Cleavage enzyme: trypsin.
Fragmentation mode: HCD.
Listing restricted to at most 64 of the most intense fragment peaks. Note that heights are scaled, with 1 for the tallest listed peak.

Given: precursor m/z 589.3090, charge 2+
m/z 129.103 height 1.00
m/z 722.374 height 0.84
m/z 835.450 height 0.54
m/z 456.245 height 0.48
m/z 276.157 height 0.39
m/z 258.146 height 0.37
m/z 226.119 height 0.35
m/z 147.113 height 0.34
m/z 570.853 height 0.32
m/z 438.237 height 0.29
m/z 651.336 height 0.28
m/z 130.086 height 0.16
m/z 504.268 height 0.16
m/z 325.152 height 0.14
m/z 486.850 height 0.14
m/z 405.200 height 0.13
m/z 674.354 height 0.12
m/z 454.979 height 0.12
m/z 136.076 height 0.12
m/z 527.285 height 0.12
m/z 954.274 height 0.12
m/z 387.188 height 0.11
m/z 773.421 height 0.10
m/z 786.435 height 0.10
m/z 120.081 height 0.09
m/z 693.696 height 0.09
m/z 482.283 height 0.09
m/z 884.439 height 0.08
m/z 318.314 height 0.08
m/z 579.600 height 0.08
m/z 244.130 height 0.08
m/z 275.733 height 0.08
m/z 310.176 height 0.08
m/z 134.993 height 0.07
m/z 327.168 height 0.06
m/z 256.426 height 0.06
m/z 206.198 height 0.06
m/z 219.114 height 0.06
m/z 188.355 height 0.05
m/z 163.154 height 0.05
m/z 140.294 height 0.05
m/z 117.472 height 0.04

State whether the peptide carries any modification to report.
Yes, acetylation on the N-terminus.

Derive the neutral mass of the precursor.
1176.603 Da, where the mass equals 2 times (m/z − 1.00728).

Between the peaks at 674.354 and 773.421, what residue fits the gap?
Observed 99.067, residue mass 99.068, matched to valine (V).

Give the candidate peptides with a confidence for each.
(ac)-GDKLAFVEEK (99%)

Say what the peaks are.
{"120.08": "imm(F)", "129.10": "y1-H2O+", "130.09": "y1-NH3+", "147.11": "y1+", "219.11": "internal-AF", "244.13": "internal-DK", "258.15": "y2-H2O+", "276.16": "y2+", "325.15": "b3-H2O+", "387.19": "y3-H2O+", "405.20": "y3+", "438.24": "b4-H2O+", "456.25": "b4+", "482.28": "y8++", "504.27": "y4+", "527.29": "b5+", "651.34": "y5+", "674.35": "b6+", "722.37": "y6+", "773.42": "b7+", "835.45": "y7+"}

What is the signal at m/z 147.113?
At m/z 147.113: y1+, corresponding to the last residue (K), charge 1+.

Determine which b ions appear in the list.
b4, b5, b6 and b7.